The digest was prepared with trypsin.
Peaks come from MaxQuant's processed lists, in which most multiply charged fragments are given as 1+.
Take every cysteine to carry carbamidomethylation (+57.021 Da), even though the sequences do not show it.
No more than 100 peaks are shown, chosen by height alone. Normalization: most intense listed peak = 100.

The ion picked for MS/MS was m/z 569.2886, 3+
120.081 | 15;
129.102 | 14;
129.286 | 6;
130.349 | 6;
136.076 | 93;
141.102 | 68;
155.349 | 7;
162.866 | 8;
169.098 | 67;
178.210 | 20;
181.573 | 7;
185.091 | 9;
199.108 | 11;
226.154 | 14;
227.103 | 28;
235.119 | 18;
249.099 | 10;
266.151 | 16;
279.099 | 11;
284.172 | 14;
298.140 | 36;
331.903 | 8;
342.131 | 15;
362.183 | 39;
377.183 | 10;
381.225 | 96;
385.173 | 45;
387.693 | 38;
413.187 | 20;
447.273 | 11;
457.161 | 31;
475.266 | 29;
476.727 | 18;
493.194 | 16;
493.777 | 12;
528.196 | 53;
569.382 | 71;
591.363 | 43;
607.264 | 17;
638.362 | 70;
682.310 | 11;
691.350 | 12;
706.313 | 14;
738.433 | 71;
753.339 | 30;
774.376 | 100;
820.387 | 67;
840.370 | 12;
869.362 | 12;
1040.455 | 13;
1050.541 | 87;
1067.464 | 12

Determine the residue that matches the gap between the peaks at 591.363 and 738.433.
The distance between the peaks is 147.070, which fits the residue mass of phenylalanine (F), 147.068.

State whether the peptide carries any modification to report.
Nope.

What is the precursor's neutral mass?
1704.844 Da, found by subtracting 1.00728 from the m/z and multiplying the difference by 3.

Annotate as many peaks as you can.
y2 284.172
y3 381.225
y5 591.363
y6 738.433
b2 279.099
b4 493.194
b6 706.313
b7 869.362
y1-H2O 129.102
int(VNY) 377.183
imm F 120.081
imm Y 136.076

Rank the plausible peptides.
YDVDVNYVFPIPHK
P(correct): 99%

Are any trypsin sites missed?
No, none.

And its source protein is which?
Uncharacterized protein LOC118269740 (LOC118269740, A0A9R0D5M9, Spodoptera frugiperda), residues 184 to 197 (shared; other genes: 2).

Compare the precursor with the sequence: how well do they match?
Calc. m/z 569.2910, error -4.2 ppm.